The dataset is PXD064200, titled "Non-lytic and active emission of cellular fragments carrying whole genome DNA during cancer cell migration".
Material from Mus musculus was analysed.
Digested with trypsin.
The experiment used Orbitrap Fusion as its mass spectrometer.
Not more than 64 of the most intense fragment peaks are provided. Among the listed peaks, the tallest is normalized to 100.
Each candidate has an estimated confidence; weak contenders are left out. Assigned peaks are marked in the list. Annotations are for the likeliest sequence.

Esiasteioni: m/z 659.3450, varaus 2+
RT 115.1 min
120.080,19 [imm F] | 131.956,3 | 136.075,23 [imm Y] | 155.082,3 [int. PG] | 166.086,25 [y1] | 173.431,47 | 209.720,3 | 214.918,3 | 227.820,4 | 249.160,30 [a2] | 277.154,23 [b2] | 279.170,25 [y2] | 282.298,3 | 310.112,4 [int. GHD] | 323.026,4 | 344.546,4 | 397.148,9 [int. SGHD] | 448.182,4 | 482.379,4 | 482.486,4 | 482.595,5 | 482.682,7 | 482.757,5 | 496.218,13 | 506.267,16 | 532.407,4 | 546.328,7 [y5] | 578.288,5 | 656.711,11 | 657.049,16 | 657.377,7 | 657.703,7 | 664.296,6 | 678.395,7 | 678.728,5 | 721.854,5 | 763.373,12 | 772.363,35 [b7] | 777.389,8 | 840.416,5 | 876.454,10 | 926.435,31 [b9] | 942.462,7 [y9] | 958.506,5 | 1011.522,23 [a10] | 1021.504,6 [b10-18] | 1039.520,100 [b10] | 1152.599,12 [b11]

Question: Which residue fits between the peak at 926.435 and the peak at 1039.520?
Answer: The gap equals 113.085 and corresponds to leucine or isoleucine (L/I), which has a residue mass of 113.084.

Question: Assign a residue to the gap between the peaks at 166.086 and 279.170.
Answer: That is a gap of 113.084, so it matches leucine or isoleucine (L/I) (residue mass 113.084).

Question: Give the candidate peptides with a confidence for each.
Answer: LYVSGHDPGLIF
Confidence: very strong, 99%
Next best: none

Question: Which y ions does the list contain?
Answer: y1, y2, y5 and y9.

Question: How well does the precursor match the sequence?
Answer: The computed m/z is 659.3455; the error is therefore -0.8 ppm.

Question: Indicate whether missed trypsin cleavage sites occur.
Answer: No, none.

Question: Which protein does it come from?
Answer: Envelope glycoprotein (env, Q60589), residues 242 to 253 (other genes whose proteins hold it: 5).